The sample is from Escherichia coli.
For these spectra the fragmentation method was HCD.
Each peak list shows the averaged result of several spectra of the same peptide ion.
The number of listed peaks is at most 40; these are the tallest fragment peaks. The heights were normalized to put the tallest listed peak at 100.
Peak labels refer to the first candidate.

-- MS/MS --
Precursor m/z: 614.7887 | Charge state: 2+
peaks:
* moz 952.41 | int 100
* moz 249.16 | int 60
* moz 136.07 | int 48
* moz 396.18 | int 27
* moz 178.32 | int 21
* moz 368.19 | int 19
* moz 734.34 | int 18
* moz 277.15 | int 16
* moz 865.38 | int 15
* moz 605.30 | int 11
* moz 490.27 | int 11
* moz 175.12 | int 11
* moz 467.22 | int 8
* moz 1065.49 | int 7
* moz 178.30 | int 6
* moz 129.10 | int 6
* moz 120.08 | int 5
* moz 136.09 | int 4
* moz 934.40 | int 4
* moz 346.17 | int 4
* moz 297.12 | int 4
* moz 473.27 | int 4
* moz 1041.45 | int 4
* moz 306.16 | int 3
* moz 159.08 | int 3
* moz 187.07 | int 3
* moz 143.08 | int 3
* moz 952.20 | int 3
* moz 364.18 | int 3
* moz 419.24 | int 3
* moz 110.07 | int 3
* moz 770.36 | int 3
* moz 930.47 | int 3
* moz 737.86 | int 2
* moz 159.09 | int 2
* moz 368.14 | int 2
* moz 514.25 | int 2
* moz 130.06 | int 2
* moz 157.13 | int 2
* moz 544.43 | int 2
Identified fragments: [(952.41, "y8"), (249.16, "a2"), (136.07, "imm Y"), (734.34, "y6"), (277.15, "b2"), (865.38, "y7"), (605.30, "y5"), (490.27, "y4"), (175.12, "y1"), (1065.49, "y9"), (934.40, "y8-18"), (346.17, "b3-18"), (306.16, "y2"), (159.08, "internal DA-28"), (187.07, "internal DA"), (364.18, "b3"), (419.24, "y3")]
Sequence: YLSMEDALMR - high, 99%
Mods: none
Chemical formula: C52H85N13O17S2
Calculated mass: 1227.5628 Da
Intensity explained: 70%
Protein: Protein translocase subunit SecA (secA, P10408)
Location: 587-596
Organism: Escherichia coli